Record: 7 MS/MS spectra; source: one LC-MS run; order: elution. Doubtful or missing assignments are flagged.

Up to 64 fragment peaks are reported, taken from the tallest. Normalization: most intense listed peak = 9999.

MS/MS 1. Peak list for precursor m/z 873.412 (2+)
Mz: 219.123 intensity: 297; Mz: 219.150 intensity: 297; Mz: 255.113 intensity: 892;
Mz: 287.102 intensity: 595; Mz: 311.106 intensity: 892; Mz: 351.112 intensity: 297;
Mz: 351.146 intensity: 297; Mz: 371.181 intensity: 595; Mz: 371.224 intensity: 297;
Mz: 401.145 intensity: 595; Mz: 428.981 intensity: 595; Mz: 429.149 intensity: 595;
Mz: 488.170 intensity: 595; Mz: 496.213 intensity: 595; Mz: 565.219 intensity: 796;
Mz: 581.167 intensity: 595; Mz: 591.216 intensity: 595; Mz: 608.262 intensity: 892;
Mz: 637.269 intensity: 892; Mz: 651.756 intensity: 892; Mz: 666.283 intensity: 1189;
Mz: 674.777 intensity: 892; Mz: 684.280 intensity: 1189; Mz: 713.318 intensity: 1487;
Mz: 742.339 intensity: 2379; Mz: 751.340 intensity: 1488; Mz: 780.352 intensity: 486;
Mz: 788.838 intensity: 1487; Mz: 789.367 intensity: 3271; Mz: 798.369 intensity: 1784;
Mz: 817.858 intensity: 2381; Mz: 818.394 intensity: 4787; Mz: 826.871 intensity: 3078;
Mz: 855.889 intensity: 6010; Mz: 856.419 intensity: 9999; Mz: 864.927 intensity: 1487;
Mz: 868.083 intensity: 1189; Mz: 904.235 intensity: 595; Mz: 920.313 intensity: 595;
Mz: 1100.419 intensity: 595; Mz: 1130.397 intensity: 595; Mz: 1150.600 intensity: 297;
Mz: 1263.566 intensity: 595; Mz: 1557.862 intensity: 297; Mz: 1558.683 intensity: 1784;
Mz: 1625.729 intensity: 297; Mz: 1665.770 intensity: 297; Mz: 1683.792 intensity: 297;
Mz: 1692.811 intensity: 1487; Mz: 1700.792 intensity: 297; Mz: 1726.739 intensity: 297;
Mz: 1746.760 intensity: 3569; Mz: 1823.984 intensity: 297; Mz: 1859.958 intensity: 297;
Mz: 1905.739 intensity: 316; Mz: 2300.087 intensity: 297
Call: unassigned

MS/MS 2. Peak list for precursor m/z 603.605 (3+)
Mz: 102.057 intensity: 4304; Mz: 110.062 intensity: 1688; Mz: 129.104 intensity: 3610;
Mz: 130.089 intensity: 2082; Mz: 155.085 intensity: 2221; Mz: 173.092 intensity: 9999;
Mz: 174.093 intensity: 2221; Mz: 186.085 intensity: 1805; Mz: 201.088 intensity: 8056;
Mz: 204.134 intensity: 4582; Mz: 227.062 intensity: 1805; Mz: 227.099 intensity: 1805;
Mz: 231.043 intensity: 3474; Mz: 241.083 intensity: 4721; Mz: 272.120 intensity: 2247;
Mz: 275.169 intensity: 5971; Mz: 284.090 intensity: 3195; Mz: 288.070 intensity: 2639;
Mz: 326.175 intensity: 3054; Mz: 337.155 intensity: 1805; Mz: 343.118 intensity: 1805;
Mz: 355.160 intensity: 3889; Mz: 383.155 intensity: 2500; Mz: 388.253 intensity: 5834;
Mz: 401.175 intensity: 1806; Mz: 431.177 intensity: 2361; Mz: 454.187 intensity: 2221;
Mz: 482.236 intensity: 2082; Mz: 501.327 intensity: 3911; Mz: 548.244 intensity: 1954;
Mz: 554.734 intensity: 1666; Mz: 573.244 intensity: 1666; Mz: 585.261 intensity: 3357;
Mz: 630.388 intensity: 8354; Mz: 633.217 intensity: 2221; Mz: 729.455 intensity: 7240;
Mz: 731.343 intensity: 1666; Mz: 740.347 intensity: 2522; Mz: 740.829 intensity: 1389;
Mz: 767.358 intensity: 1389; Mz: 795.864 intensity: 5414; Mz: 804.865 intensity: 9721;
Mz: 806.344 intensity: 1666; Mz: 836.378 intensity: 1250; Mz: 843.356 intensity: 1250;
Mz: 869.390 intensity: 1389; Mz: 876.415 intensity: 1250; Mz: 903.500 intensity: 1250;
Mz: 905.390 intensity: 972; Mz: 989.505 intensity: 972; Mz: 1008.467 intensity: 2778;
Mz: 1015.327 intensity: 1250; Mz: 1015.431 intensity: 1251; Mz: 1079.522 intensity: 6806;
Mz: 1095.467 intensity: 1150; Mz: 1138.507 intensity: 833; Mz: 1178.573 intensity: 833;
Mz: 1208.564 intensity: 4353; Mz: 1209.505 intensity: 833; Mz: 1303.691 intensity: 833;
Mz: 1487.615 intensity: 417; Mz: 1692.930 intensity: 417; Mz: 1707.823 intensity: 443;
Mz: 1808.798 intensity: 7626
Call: AEEDGVAC(gsh)VELLAGK (confidence 85%); something unlisted (confidence 15%)
Labelled peaks:
Mz: 102.057 intensity: 4304 id: Imm-E; Mz: 110.062 intensity: 1688 id: ?; Mz: 129.104 intensity: 3610 id: y(1)-H2O;
Mz: 130.089 intensity: 2082 id: y(1)-NH3; Mz: 155.085 intensity: 2221 id: ?; Mz: 173.092 intensity: 9999 id: a(2);
Mz: 174.093 intensity: 2221 id: ?; Mz: 186.085 intensity: 1805 id: ?; Mz: 201.088 intensity: 8056 id: b(2);
Mz: 204.134 intensity: 4582 id: y(2); Mz: 227.062 intensity: 1805 id: ?; Mz: 227.099 intensity: 1805 id: ?;
Mz: 231.043 intensity: 3474 id: ?; Mz: 241.083 intensity: 4721 id: ?; Mz: 272.120 intensity: 2247 id: ?;
Mz: 275.169 intensity: 5971 id: y(3); Mz: 284.090 intensity: 3195 id: ?; Mz: 288.070 intensity: 2639 id: ?;
Mz: 326.175 intensity: 3054 id: ?; Mz: 337.155 intensity: 1805 id: ?; Mz: 343.118 intensity: 1805 id: ?;
Mz: 355.160 intensity: 3889 id: ?; Mz: 383.155 intensity: 2500 id: ?; Mz: 388.253 intensity: 5834 id: y(4);
Mz: 401.175 intensity: 1806 id: ?; Mz: 431.177 intensity: 2361 id: ?; Mz: 454.187 intensity: 2221 id: ?;
Mz: 482.236 intensity: 2082 id: ?; Mz: 501.327 intensity: 3911 id: ?; Mz: 548.244 intensity: 1954 id: ?;
Mz: 554.734 intensity: 1666 id: ?; Mz: 573.244 intensity: 1666 id: ?; Mz: 585.261 intensity: 3357 id: ?;
Mz: 630.388 intensity: 8354 id: y(6); Mz: 633.217 intensity: 2221 id: ?; Mz: 729.455 intensity: 7240 id: y(7);
Mz: 731.343 intensity: 1666 id: y(12)-H2O^2+; Mz: 740.347 intensity: 2522 id: y(12)^2+; Mz: 740.829 intensity: 1389 id: ?;
Mz: 767.358 intensity: 1389 id: ?; Mz: 795.864 intensity: 5414 id: y(13)-H2O^2+; Mz: 804.865 intensity: 9721 id: y(13)^2+;
Mz: 806.344 intensity: 1666 id: ?; Mz: 836.378 intensity: 1250 id: ?; Mz: 843.356 intensity: 1250 id: ?;
Mz: 869.390 intensity: 1389 id: y(14)^2+; Mz: 876.415 intensity: 1250 id: ?; Mz: 903.500 intensity: 1250 id: ?;
Mz: 905.390 intensity: 972 id: ?; Mz: 989.505 intensity: 972 id: ?; Mz: 1008.467 intensity: 2778 id: ?;
Mz: 1015.327 intensity: 1250 id: ?; Mz: 1015.431 intensity: 1251 id: ?; Mz: 1079.522 intensity: 6806 id: ?;
Mz: 1095.467 intensity: 1150 id: ?; Mz: 1138.507 intensity: 833 id: ?; Mz: 1178.573 intensity: 833 id: ?;
Mz: 1208.564 intensity: 4353 id: y(9); Mz: 1209.505 intensity: 833 id: ?; Mz: 1303.691 intensity: 833 id: ?;
Mz: 1487.615 intensity: 417 id: ?; Mz: 1692.930 intensity: 417 id: ?; Mz: 1707.823 intensity: 443 id: ?;
Mz: 1808.798 intensity: 7626 id: parent

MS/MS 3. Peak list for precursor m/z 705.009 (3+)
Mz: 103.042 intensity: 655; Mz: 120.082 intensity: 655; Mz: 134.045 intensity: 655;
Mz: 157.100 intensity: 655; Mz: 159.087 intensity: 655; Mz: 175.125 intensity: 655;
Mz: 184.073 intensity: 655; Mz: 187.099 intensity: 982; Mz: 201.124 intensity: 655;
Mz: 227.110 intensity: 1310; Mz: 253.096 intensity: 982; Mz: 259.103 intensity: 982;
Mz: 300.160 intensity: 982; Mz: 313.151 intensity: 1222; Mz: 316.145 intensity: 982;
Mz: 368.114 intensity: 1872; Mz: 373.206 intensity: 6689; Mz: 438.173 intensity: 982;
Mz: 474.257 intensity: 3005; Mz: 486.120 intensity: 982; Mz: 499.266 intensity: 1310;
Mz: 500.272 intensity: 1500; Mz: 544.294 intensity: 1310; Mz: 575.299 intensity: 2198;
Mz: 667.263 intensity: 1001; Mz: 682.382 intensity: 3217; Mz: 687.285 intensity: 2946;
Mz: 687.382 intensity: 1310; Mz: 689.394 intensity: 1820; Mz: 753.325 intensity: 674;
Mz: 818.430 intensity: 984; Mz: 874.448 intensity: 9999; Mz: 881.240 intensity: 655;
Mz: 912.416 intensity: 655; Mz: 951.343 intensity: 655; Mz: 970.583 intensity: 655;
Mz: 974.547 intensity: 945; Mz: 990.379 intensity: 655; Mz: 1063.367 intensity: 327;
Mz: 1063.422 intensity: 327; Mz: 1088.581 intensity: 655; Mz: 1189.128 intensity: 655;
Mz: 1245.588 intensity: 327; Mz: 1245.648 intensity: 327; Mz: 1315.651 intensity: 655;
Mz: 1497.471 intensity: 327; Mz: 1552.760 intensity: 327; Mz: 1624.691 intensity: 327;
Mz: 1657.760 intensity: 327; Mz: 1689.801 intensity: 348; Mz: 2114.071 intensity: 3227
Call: VESS(ph)LALASSNVGEITTPEK at M+1 (confidence 70%); VES(ph)SLALASSNVGEITTPEK at M+1 (confidence 10%); something unlisted (confidence 20%)
The peaks do not settle the modification site.
Labelled peaks (first sequence):
Mz: 103.042 intensity: 655 id: ?; Mz: 120.082 intensity: 655 id: ?; Mz: 134.045 intensity: 655 id: ?;
Mz: 157.100 intensity: 655 id: ?; Mz: 159.087 intensity: 655 id: ?; Mz: 175.125 intensity: 655 id: ?;
Mz: 184.073 intensity: 655 id: ?; Mz: 187.099 intensity: 982 id: ?; Mz: 201.124 intensity: 655 id: a(2);
Mz: 227.110 intensity: 1310 id: ?; Mz: 253.096 intensity: 982 id: ?; Mz: 259.103 intensity: 982 id: ?;
Mz: 300.160 intensity: 982 id: ?; Mz: 313.151 intensity: 1222 id: ?; Mz: 316.145 intensity: 982 id: b(3);
Mz: 368.114 intensity: 1872 id: ?; Mz: 373.206 intensity: 6689 id: y(3); Mz: 438.173 intensity: 982 id: ?;
Mz: 474.257 intensity: 3005 id: y(4); Mz: 486.120 intensity: 982 id: ?; Mz: 499.266 intensity: 1310 id: ?;
Mz: 500.272 intensity: 1500 id: ?; Mz: 544.294 intensity: 1310 id: y(10)^2+; Mz: 575.299 intensity: 2198 id: y(5);
Mz: 667.263 intensity: 1001 id: b(6); Mz: 682.382 intensity: 3217 id: b(7)-H3PO4; Mz: 687.285 intensity: 2946 id: ?;
Mz: 687.382 intensity: 1310 id: ?; Mz: 689.394 intensity: 1820 id: ?; Mz: 753.325 intensity: 674 id: ?;
Mz: 818.430 intensity: 984 id: ?; Mz: 874.448 intensity: 9999 id: y(8); Mz: 881.240 intensity: 655 id: ?;
Mz: 912.416 intensity: 655 id: ?; Mz: 951.343 intensity: 655 id: ?; Mz: 970.583 intensity: 655 id: ?;
Mz: 974.547 intensity: 945 id: ?; Mz: 990.379 intensity: 655 id: ?; Mz: 1063.367 intensity: 327 id: ?;
Mz: 1063.422 intensity: 327 id: ?; Mz: 1088.581 intensity: 655 id: ?; Mz: 1189.128 intensity: 655 id: ?;
Mz: 1245.588 intensity: 327 id: ?; Mz: 1245.648 intensity: 327 id: ?; Mz: 1315.651 intensity: 655 id: y(13)-NH3;
Mz: 1497.471 intensity: 327 id: ?; Mz: 1552.760 intensity: 327 id: ?; Mz: 1624.691 intensity: 327 id: ?;
Mz: 1657.760 intensity: 327 id: ?; Mz: 1689.801 intensity: 348 id: ?; Mz: 2114.071 intensity: 3227 id: ?

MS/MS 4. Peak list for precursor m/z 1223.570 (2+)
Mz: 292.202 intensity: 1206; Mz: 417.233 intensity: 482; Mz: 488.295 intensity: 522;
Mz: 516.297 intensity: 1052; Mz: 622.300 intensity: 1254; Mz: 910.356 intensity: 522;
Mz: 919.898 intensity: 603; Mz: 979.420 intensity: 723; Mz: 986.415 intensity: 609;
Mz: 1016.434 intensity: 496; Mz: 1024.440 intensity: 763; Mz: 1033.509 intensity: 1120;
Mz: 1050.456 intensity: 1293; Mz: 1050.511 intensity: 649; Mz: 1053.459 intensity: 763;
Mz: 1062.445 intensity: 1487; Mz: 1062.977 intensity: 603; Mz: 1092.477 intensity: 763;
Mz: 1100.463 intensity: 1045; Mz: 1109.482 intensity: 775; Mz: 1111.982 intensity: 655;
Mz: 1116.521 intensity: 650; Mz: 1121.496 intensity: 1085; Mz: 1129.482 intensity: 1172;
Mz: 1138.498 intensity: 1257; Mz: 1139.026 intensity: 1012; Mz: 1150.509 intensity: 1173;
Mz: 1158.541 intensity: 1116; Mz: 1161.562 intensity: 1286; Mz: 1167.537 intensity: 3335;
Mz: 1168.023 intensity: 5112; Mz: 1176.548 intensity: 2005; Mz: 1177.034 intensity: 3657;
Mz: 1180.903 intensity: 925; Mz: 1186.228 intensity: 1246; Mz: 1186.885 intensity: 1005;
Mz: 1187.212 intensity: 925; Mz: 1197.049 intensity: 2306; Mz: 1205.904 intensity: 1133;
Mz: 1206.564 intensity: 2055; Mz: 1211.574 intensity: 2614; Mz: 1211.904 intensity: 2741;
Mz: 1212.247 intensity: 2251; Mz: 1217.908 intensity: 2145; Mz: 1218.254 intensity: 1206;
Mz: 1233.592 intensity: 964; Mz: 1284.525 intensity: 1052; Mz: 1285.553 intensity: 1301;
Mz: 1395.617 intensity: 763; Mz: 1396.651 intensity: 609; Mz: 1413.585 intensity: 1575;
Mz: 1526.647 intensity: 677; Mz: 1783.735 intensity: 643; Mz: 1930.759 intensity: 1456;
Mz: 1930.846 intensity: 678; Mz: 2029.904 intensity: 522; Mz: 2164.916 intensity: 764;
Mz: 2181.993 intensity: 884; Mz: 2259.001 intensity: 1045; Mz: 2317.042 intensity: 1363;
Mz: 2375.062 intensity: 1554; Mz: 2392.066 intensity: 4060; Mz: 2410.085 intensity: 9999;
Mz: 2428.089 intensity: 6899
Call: unidentified

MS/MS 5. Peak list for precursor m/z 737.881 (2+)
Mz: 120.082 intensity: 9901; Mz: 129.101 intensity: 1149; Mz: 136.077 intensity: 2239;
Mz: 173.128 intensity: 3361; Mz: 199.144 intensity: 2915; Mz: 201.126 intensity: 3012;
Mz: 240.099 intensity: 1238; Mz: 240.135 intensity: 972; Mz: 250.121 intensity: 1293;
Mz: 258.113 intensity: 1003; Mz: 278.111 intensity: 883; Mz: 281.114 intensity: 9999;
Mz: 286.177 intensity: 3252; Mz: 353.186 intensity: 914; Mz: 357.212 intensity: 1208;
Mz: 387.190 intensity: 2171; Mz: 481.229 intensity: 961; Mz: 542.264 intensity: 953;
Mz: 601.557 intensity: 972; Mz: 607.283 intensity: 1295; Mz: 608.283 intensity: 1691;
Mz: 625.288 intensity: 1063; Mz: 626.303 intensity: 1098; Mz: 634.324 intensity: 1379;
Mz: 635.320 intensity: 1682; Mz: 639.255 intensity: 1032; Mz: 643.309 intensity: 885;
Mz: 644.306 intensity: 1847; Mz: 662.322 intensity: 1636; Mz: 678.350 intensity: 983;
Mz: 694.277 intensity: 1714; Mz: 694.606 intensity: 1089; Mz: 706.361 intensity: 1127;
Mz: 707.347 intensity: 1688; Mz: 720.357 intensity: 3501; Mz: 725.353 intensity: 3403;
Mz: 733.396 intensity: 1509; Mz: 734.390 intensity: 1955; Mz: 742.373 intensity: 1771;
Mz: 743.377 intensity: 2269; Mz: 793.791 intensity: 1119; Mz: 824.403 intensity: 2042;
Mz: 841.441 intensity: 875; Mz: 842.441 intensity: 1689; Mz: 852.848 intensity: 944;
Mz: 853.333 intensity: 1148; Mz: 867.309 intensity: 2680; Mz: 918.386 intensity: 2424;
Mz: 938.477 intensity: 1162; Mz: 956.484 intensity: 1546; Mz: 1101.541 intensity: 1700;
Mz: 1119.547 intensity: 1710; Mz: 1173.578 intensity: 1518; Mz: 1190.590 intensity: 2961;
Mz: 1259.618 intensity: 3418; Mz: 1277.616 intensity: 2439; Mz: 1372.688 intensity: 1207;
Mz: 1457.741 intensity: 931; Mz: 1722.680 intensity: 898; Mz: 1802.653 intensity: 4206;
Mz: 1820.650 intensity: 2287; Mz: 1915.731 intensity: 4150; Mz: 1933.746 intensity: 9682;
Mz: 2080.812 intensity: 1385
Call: TLAAEAREDELQK at M+1 (confidence 35%); something unlisted (confidence 65%)
Labelled peaks:
Mz: 120.082 intensity: 9901 id: ?; Mz: 129.101 intensity: 1149 id: y(1)-H2O; Mz: 136.077 intensity: 2239 id: ?;
Mz: 173.128 intensity: 3361 id: ?; Mz: 199.144 intensity: 2915 id: ?; Mz: 201.126 intensity: 3012 id: ?;
Mz: 240.099 intensity: 1238 id: ?; Mz: 240.135 intensity: 972 id: ?; Mz: 250.121 intensity: 1293 id: ?;
Mz: 258.113 intensity: 1003 id: ?; Mz: 278.111 intensity: 883 id: ?; Mz: 281.114 intensity: 9999 id: ?;
Mz: 286.177 intensity: 3252 id: b(3); Mz: 353.186 intensity: 914 id: ?; Mz: 357.212 intensity: 1208 id: b(4);
Mz: 387.190 intensity: 2171 id: ?; Mz: 481.229 intensity: 961 id: ?; Mz: 542.264 intensity: 953 id: ?;
Mz: 601.557 intensity: 972 id: ?; Mz: 607.283 intensity: 1295 id: ?; Mz: 608.283 intensity: 1691 id: ?;
Mz: 625.288 intensity: 1063 id: ?; Mz: 626.303 intensity: 1098 id: ?; Mz: 634.324 intensity: 1379 id: ?;
Mz: 635.320 intensity: 1682 id: ?; Mz: 639.255 intensity: 1032 id: ?; Mz: 643.309 intensity: 885 id: ?;
Mz: 644.306 intensity: 1847 id: ?; Mz: 662.322 intensity: 1636 id: ?; Mz: 678.350 intensity: 983 id: y(12)-NH3^2+;
Mz: 694.277 intensity: 1714 id: ?; Mz: 694.606 intensity: 1089 id: ?; Mz: 706.361 intensity: 1127 id: ?;
Mz: 707.347 intensity: 1688 id: ?; Mz: 720.357 intensity: 3501 id: ?; Mz: 725.353 intensity: 3403 id: ?;
Mz: 733.396 intensity: 1509 id: ?; Mz: 734.390 intensity: 1955 id: ?; Mz: 742.373 intensity: 1771 id: ?;
Mz: 743.377 intensity: 2269 id: ?; Mz: 793.791 intensity: 1119 id: ?; Mz: 824.403 intensity: 2042 id: ?;
Mz: 841.441 intensity: 875 id: ?; Mz: 842.441 intensity: 1689 id: b(8); Mz: 852.848 intensity: 944 id: ?;
Mz: 853.333 intensity: 1148 id: ?; Mz: 867.309 intensity: 2680 id: ?; Mz: 918.386 intensity: 2424 id: ?;
Mz: 938.477 intensity: 1162 id: ?; Mz: 956.484 intensity: 1546 id: ?; Mz: 1101.541 intensity: 1700 id: ?;
Mz: 1119.547 intensity: 1710 id: ?; Mz: 1173.578 intensity: 1518 id: ?; Mz: 1190.590 intensity: 2961 id: ?;
Mz: 1259.618 intensity: 3418 id: y(11); Mz: 1277.616 intensity: 2439 id: ?; Mz: 1372.688 intensity: 1207 id: y(12);
Mz: 1457.741 intensity: 931 id: ?; Mz: 1722.680 intensity: 898 id: ?; Mz: 1802.653 intensity: 4206 id: ?;
Mz: 1820.650 intensity: 2287 id: ?; Mz: 1915.731 intensity: 4150 id: ?; Mz: 1933.746 intensity: 9682 id: ?;
Mz: 2080.812 intensity: 1385 id: ?

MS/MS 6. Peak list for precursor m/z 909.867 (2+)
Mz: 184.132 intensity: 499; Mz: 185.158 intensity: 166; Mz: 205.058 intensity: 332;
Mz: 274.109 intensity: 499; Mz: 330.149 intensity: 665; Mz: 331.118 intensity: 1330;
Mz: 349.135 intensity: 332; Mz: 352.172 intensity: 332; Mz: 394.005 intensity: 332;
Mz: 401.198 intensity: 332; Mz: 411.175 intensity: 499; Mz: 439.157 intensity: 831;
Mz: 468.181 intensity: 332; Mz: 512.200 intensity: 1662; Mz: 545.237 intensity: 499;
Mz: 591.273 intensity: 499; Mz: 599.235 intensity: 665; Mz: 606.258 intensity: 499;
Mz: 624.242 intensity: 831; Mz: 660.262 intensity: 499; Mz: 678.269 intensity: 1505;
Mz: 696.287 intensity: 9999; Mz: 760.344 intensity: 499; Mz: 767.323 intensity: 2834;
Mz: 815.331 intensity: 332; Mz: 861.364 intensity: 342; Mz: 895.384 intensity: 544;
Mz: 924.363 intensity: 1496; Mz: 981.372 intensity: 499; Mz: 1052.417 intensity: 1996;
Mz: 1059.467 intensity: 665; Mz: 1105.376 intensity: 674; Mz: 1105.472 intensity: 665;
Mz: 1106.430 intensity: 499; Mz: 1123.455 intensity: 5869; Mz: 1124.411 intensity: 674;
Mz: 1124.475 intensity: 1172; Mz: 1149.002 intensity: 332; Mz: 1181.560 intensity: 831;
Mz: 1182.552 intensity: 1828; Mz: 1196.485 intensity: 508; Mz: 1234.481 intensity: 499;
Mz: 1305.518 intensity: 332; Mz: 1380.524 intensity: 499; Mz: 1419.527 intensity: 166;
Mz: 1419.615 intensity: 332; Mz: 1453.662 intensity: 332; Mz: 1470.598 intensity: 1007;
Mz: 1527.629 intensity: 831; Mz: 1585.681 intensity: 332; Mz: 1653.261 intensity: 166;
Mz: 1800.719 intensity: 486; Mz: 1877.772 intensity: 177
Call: M(ox)YQGGAGGGEGAAPSYGGTD (confidence 99%)
Labelled peaks:
Mz: 184.132 intensity: 499 id: ?; Mz: 185.158 intensity: 166 id: ?; Mz: 205.058 intensity: 332 id: ?;
Mz: 274.109 intensity: 499 id: ?; Mz: 330.149 intensity: 665 id: ?; Mz: 331.118 intensity: 1330 id: ?;
Mz: 349.135 intensity: 332 id: y(4); Mz: 352.172 intensity: 332 id: ?; Mz: 394.005 intensity: 332 id: ?;
Mz: 401.198 intensity: 332 id: ?; Mz: 411.175 intensity: 499 id: a(3); Mz: 439.157 intensity: 831 id: b(3);
Mz: 468.181 intensity: 332 id: ?; Mz: 512.200 intensity: 1662 id: y(5); Mz: 545.237 intensity: 499 id: ?;
Mz: 591.273 intensity: 499 id: ?; Mz: 599.235 intensity: 665 id: y(6); Mz: 606.258 intensity: 499 id: ?;
Mz: 624.242 intensity: 831 id: b(6); Mz: 660.262 intensity: 499 id: ?; Mz: 678.269 intensity: 1505 id: y(7)-H2O;
Mz: 696.287 intensity: 9999 id: y(7); Mz: 760.344 intensity: 499 id: ?; Mz: 767.323 intensity: 2834 id: y(8);
Mz: 815.331 intensity: 332 id: ?; Mz: 861.364 intensity: 342 id: ?; Mz: 895.384 intensity: 544 id: y(10);
Mz: 924.363 intensity: 1496 id: b(10); Mz: 981.372 intensity: 499 id: b(11); Mz: 1052.417 intensity: 1996 id: b(12);
Mz: 1059.467 intensity: 665 id: ?; Mz: 1105.376 intensity: 674 id: ?; Mz: 1105.472 intensity: 665 id: ?;
Mz: 1106.430 intensity: 499 id: b(13)-NH3; Mz: 1123.455 intensity: 5869 id: b(13); Mz: 1124.411 intensity: 674 id: ?;
Mz: 1124.475 intensity: 1172 id: ?; Mz: 1149.002 intensity: 332 id: ?; Mz: 1181.560 intensity: 831 id: ?;
Mz: 1182.552 intensity: 1828 id: ?; Mz: 1196.485 intensity: 508 id: ?; Mz: 1234.481 intensity: 499 id: ?;
Mz: 1305.518 intensity: 332 id: y(16)-H2O; Mz: 1380.524 intensity: 499 id: ?; Mz: 1419.527 intensity: 166 id: ?;
Mz: 1419.615 intensity: 332 id: ?; Mz: 1453.662 intensity: 332 id: ?; Mz: 1470.598 intensity: 1007 id: b(16);
Mz: 1527.629 intensity: 831 id: b(17); Mz: 1585.681 intensity: 332 id: ?; Mz: 1653.261 intensity: 166 id: ?;
Mz: 1800.719 intensity: 486 id: ?; Mz: 1877.772 intensity: 177 id: ?

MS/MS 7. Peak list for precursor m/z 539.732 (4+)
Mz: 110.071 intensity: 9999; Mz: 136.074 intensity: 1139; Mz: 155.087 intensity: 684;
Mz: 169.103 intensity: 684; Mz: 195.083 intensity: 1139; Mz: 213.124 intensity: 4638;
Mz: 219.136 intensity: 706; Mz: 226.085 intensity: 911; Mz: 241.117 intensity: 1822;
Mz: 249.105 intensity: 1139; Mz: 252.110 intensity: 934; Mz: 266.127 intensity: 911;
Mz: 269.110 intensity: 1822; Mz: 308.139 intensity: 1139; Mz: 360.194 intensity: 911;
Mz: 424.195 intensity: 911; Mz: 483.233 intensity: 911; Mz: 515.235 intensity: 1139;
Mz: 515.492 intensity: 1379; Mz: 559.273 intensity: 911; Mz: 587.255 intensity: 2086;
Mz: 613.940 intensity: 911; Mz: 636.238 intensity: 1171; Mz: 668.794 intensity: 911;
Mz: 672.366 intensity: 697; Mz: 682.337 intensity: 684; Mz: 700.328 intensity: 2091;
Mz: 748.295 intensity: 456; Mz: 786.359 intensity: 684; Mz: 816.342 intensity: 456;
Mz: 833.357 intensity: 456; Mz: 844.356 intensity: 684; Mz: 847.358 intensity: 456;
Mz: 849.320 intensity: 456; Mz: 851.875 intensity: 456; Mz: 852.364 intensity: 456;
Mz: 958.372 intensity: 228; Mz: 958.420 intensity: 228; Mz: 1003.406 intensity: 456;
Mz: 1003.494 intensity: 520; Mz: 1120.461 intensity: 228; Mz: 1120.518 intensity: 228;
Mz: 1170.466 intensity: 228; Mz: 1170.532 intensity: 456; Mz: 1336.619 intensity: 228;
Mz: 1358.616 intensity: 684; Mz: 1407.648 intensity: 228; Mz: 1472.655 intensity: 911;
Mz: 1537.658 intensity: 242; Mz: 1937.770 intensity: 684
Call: HGGTAYIHQDGS(ph)EHVMHLS (confidence 98%)
Labelled peaks:
Mz: 110.071 intensity: 9999 id: Imm-H; Mz: 136.074 intensity: 1139 id: Imm-Y; Mz: 155.087 intensity: 684 id: ?;
Mz: 169.103 intensity: 684 id: ?; Mz: 195.083 intensity: 1139 id: ?; Mz: 213.124 intensity: 4638 id: ?;
Mz: 219.136 intensity: 706 id: y(2); Mz: 226.085 intensity: 911 id: ?; Mz: 241.117 intensity: 1822 id: ?;
Mz: 249.105 intensity: 1139 id: ?; Mz: 252.110 intensity: 934 id: b(3); Mz: 266.127 intensity: 911 id: int. HQ;
Mz: 269.110 intensity: 1822 id: ?; Mz: 308.139 intensity: 1139 id: ?; Mz: 360.194 intensity: 911 id: ?;
Mz: 424.195 intensity: 911 id: b(5); Mz: 483.233 intensity: 911 id: b(9)^2+; Mz: 515.235 intensity: 1139 id: parent-H3PO4^4+;
Mz: 515.492 intensity: 1379 id: ?; Mz: 559.273 intensity: 911 id: ?; Mz: 587.255 intensity: 2086 id: b(6);
Mz: 613.940 intensity: 911 id: ?; Mz: 636.238 intensity: 1171 id: ?; Mz: 668.794 intensity: 911 id: ?;
Mz: 672.366 intensity: 697 id: ?; Mz: 682.337 intensity: 684 id: b(7)-H2O; Mz: 700.328 intensity: 2091 id: b(7);
Mz: 748.295 intensity: 456 id: ?; Mz: 786.359 intensity: 684 id: b(15)-H3PO4^2+; Mz: 816.342 intensity: 456 id: ?;
Mz: 833.357 intensity: 456 id: ?; Mz: 844.356 intensity: 684 id: ?; Mz: 847.358 intensity: 456 id: ?;
Mz: 849.320 intensity: 456 id: ?; Mz: 851.875 intensity: 456 id: b(16)-H3PO4^2+; Mz: 852.364 intensity: 456 id: ?;
Mz: 958.372 intensity: 228 id: ?; Mz: 958.420 intensity: 228 id: ?; Mz: 1003.406 intensity: 456 id: ?;
Mz: 1003.494 intensity: 520 id: ?; Mz: 1120.461 intensity: 228 id: b(11)-NH3; Mz: 1120.518 intensity: 228 id: ?;
Mz: 1170.466 intensity: 228 id: ?; Mz: 1170.532 intensity: 456 id: ?; Mz: 1336.619 intensity: 228 id: ?;
Mz: 1358.616 intensity: 684 id: y(12)-H3PO4; Mz: 1407.648 intensity: 228 id: ?; Mz: 1472.655 intensity: 911 id: b(14)-H3PO4;
Mz: 1537.658 intensity: 242 id: ?; Mz: 1937.770 intensity: 684 id: b(17)

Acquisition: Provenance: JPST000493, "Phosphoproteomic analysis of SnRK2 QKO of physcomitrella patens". The study looks for phosphoproteins that act downstream of SnRK2 protein kinases in abscisic acid (ABA) signalling in the moss Physcomitrella patens. Phosphoproteomes of a SnRK2 quadruple knockout mutant were measured by label-free LC-MS/MS, presumably alongside wild type. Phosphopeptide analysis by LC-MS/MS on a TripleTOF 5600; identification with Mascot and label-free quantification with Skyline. Digestion enzyme: trypsin. MS instrument: TripleTOF 5600.